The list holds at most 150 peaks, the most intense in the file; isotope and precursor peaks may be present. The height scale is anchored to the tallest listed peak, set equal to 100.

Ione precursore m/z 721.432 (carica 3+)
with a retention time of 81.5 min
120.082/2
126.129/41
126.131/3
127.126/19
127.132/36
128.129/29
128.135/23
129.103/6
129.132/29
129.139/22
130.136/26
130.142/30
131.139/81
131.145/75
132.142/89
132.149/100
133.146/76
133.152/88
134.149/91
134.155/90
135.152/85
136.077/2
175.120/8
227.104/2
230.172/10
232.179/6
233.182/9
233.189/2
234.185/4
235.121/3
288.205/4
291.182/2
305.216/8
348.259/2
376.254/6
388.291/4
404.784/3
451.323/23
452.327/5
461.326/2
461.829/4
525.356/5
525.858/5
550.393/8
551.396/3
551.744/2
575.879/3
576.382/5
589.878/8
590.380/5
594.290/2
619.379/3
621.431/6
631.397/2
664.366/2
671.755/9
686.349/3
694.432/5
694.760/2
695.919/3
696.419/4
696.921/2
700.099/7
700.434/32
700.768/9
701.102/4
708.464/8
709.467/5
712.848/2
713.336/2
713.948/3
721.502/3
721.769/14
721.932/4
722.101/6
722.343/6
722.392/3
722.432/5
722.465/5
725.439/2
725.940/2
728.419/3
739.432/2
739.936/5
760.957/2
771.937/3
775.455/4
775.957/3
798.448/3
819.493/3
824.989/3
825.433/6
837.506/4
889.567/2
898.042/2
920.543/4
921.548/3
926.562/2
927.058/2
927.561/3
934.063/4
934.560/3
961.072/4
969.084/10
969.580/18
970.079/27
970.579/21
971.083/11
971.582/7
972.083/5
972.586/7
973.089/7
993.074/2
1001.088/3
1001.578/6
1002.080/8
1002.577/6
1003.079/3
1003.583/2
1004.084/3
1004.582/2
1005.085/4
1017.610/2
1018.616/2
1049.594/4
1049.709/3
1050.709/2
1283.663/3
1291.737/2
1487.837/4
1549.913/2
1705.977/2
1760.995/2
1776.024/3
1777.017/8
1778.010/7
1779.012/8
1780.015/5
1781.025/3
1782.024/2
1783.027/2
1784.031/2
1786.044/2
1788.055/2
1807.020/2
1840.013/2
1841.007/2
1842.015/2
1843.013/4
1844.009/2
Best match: (+304.21)-AK(+304.21)LQEM(+15.99)ESAVK(+304.21) - confident, 99%
Modified residues: a TMTpro tag on the N-terminus, a TMTpro tag on K2, oxidation on M6 and a TMTpro tag on K11; Explained intensity: 70%; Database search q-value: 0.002; Protein match: Myosin-9 (Myh9, Q8VDD5); Residues: 1792-1802; Protein's organism: Mus musculus; Order not shown by the fragments: none
Ion assignments: 126.129 reporter; 126.131 reporter; 127.126 reporter; 127.132 reporter; 128.129 reporter; 128.135 reporter; 129.132 reporter; 129.139 reporter; 130.136 reporter; 130.142 reporter; 131.139 reporter; 131.145 reporter; 132.142 reporter; 132.149 reporter; 133.146 reporter; 133.152 reporter; 134.149 reporter; 134.155 reporter; 135.152 reporter; 305.216 intact tag; 348.259 a1; 376.254 b1; 404.784 b2²⁺; 451.323 y1; 452.327 y1 iso1; 461.326 b3²⁺; 525.356 b4²⁺; 525.858 b4²⁺ iso1; 550.393 y2; 551.396 y2 iso1; 589.878 b5²⁺; 590.380 b5²⁺ iso1; 621.431 y3; 700.099 parent-CH4SO³⁺; 708.464 y4; 709.467 y4 iso1; 819.493 y5-H2O; 837.506 y5; 920.543 y6-CH4SO; 921.548 y6-CH4SO iso1; 1049.594 y7-CH4SO; 1049.709 b4; 1050.709 b4 iso1

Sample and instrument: The biological material was derived from Mus musculus. Sample details: run type: fraction series; material: hippocampus; fraction: 9. The proteins were cleaved with trypsin. Fragment spectra were generated by HCD and measured on Orbitrap Exploris 480.